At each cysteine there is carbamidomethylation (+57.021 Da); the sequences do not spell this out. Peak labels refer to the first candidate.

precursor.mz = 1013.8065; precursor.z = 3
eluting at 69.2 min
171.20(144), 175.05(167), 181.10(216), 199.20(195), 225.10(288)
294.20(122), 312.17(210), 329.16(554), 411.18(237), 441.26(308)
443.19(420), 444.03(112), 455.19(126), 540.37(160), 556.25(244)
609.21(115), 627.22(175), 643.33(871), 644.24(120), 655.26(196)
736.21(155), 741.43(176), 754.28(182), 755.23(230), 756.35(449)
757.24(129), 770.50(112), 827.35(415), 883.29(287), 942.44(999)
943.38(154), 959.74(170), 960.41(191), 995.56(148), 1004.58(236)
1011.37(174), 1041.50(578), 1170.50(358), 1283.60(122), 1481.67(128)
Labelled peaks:
y9	942.44
y6	643.33
y10	1041.50
y3	329.16
y7	756.35
y4	443.19
y8	827.35
y11	1170.50
b2	225.10
b7	883.29
y5	556.25
b3	411.18
b6	755.23
y3-NH3	312.17
y14²⁺	741.43
b5	627.22
b8	1011.37
y1	175.05
b13²⁺	736.21
y9 M+1	943.38
y7 M+1	757.24
y14	1481.67
y12	1283.60
y6 M+1	644.24
b5-H2O	609.21
y4 M+1	444.03
Proposed peptide: SHWSEQQQSSDNGSPTLEVDALSLNPGR [near certain]
Modifications: none; Chemical formula: C126H195N39O49; Backbone bonds with an ion: 19 of 27; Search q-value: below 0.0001; Precursor neutral mass: 3038.398 Da

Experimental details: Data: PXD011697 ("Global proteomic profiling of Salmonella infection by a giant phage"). Sample organism: Salmonella phage SPN3US. Recorded for this sample: material: cells; medium: M9CA medium with glucose. Digestion of the proteins employed trypsin. Note that the instrument was Orbitrap Fusion Lumos. Fragment m/z values are accurate only to about 0.5.